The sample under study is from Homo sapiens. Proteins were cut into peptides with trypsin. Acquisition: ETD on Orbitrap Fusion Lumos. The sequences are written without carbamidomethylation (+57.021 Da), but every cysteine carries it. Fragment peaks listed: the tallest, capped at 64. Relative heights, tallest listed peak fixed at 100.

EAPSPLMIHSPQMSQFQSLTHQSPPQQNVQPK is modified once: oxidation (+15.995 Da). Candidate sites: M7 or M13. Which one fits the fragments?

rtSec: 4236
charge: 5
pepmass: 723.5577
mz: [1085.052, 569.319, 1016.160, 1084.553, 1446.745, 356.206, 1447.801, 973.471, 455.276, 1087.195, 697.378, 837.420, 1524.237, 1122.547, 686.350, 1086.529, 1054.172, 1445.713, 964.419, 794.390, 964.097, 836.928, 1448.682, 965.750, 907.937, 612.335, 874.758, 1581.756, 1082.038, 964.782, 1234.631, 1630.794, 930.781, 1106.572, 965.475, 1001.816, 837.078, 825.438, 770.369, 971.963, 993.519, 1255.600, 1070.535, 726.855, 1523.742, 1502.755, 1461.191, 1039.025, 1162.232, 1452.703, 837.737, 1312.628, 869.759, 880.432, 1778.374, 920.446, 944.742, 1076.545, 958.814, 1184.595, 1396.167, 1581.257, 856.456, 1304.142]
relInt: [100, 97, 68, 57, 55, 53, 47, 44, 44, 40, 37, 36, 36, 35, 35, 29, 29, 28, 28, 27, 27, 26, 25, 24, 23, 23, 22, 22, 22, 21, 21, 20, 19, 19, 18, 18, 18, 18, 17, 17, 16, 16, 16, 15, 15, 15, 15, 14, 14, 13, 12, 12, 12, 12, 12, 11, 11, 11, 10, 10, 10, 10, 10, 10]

z23^3 at 874.758, z24^3 at 920.446 and c9 at 993.519 can be matched with the modification on M13, but not with it on M7. It is on M13, making the peptide EAPSPLMIHSPQM[+15.9949]SQFQSLTHQSPPQQNVQPK.

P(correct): 98%
Peak labels: 356.206 is z3, 455.276 is z4, 569.319 is z5, 612.335 is c6, 686.350 is z12^2, 697.378 is z6, 726.855 is c13^2, 770.369 is c14^2, 794.390 is c21^3, 825.438 is z7, 836.928 is z15^2, 837.078 is c22^3, 837.420 is c22^3 isotope, 856.456 is c8, 874.758 is z23^3, 907.937 is c16^2, 920.446 is z24^3, 930.781 is c25^3, 971.963 is c17^2, 973.471 is c26^3, 993.519 is c9, 1001.816 is z26^3, 1016.160 is c27^3, 1054.172 is c28^3, 1082.038 is z19^2, 1087.195 is c29^3, 1106.572 is z10, 1122.547 is c20^2, 1162.232 is c31^3, 1234.631 is z11, 1452.703 is c13, 1523.742 is c27^2, 1524.237 is c27^2 isotope